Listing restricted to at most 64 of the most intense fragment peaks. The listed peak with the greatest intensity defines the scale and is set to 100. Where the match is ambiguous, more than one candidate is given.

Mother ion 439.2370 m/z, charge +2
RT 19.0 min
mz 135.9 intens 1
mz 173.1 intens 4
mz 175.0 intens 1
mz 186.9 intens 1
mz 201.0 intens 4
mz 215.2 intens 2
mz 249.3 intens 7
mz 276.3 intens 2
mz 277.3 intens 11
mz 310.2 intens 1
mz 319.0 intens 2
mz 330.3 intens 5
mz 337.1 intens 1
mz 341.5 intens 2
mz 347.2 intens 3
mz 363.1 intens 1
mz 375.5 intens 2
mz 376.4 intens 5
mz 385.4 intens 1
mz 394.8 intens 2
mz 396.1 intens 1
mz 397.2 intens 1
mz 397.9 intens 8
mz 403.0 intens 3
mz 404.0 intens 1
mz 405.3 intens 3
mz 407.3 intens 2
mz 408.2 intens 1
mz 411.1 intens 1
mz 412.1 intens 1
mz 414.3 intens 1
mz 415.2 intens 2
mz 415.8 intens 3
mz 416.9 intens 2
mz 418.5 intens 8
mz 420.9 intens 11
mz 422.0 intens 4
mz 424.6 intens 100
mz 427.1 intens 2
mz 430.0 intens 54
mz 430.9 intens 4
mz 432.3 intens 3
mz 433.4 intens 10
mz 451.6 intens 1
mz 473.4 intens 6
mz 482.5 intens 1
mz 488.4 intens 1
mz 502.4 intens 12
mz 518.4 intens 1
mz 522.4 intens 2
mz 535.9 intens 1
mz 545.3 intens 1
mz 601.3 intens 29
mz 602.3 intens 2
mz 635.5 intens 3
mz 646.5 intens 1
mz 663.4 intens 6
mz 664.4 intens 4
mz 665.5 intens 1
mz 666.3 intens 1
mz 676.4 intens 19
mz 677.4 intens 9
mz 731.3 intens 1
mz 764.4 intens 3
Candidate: IYVPEEK (prob. 98%)
Formula: C41H64N8O13
Precursor error: +0.2 ppm
Bonds covered: 5 of 6
Precursor neutral mass: 876.459 Da
Residues the ladder does not order: E6-K7
Ions assigned:
mz 135.9 intens 1 ?
mz 173.1 intens 4 ?
mz 175.0 intens 1 ?
mz 186.9 intens 1 ?
mz 201.0 intens 4 ?
mz 215.2 intens 2 ?
mz 249.3 intens 7 a2
mz 276.3 intens 2 y2
mz 277.3 intens 11 b2
mz 310.2 intens 1 ?
mz 319.0 intens 2 ?
mz 330.3 intens 5 ?
mz 337.1 intens 1 ?
mz 341.5 intens 2 ?
mz 347.2 intens 3 ?
mz 363.1 intens 1 ?
mz 375.5 intens 2 ?
mz 376.4 intens 5 b3
mz 385.4 intens 1 ?
mz 394.8 intens 2 ?
mz 396.1 intens 1 ?
mz 397.2 intens 1 ?
mz 397.9 intens 8 ?
mz 403.0 intens 3 ?
mz 404.0 intens 1 ?
mz 405.3 intens 3 y3
mz 407.3 intens 2 ?
mz 408.2 intens 1 ?
mz 411.1 intens 1 ?
mz 412.1 intens 1 ?
mz 414.3 intens 1 ?
mz 415.2 intens 2 ?
mz 415.8 intens 3 ?
mz 416.9 intens 2 ?
mz 418.5 intens 8 ?
mz 420.9 intens 11 ?
mz 422.0 intens 4 ?
mz 424.6 intens 100 ?
mz 427.1 intens 2 ?
mz 430.0 intens 54 parent-H2O^2
mz 430.9 intens 4 ?
mz 432.3 intens 3 ?
mz 433.4 intens 10 ?
mz 451.6 intens 1 ?
mz 473.4 intens 6 b4
mz 482.5 intens 1 ?
mz 488.4 intens 1 ?
mz 502.4 intens 12 y4
mz 518.4 intens 1 ?
mz 522.4 intens 2 ?
mz 535.9 intens 1 ?
mz 545.3 intens 1 ?
mz 601.3 intens 29 y5
mz 602.3 intens 2 ?
mz 635.5 intens 3 ?
mz 646.5 intens 1 ?
mz 663.4 intens 6 ?
mz 664.4 intens 4 ?
mz 665.5 intens 1 ?
mz 666.3 intens 1 ?
mz 676.4 intens 19 ?
mz 677.4 intens 9 ?
mz 731.3 intens 1 ?
mz 764.4 intens 3 y6

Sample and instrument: Recorded for this sample: organism: Glycine max (soybean). Enzyme: trypsin. Instrument of acquisition: LTQ Orbitrap. Fragments were measured at unit resolution, so match them within 0.5 m/z.